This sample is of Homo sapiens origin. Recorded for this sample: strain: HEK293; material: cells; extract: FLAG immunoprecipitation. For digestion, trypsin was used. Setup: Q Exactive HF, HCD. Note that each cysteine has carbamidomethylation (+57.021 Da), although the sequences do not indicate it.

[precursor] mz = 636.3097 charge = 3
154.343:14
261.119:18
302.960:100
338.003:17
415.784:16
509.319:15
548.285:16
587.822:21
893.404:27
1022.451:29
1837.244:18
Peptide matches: {"QRKTEELEEESFPER": "low, 60%", "something unlisted": "low, 40%"}
Precursor neutral mass: 1905.907 Da
Fragment matches:
548.285 → y4
893.404 → y7
1022.451 → y8